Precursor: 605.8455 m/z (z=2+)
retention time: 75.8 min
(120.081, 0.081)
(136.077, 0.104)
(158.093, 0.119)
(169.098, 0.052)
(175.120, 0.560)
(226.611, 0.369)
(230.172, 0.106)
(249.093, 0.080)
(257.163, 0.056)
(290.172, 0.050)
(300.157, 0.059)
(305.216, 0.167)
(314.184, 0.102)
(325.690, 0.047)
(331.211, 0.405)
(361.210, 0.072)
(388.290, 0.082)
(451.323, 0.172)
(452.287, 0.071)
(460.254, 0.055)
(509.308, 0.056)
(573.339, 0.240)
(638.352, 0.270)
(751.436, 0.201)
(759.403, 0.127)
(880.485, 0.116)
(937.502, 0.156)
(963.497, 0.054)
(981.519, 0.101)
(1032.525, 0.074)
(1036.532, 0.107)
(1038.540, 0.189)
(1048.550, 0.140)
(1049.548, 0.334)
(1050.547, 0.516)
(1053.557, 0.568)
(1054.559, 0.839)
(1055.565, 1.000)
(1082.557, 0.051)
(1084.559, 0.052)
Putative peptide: (+304.21)-FGELEGVR - 99%
Chemical formula: C48[13C]7H88N12[15N]2O16 | Theoretical neutral mass: 1209.6678 Da | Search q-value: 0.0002 | Protein: Cytidine and dCMP deaminase domain-containing protein 1 (Cdadc1, Q8BMD5) | Location: 461-468 | Species: Mus musculus | Measured neutral mass: 1209.676 Da | Stretches of unproven order: none
Peaks accounted for: 120.081 (immonium F); 158.093 (y1-NH3); 175.120 (y1); 257.163 (y2-NH3); 300.157 (GEL internal); 305.216 (whole tag); 314.184 (y3-NH3); 331.211 (y3); 452.287 (b1); 460.254 (y4); 509.308 (b2); 573.339 (y5); 638.352 (b3); 751.436 (b4); 759.403 (y7); 880.485 (b5); 937.502 (b6)

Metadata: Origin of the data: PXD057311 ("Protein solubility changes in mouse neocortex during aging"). The origin of the sample is Mus musculus. Sample conditions: run type: fraction series; material: neocortex; fraction: basic pH fraction 64. Enzyme used for proteolysis: trypsin. Instrument and fragmentation method: Orbitrap Exploris 480, HCD.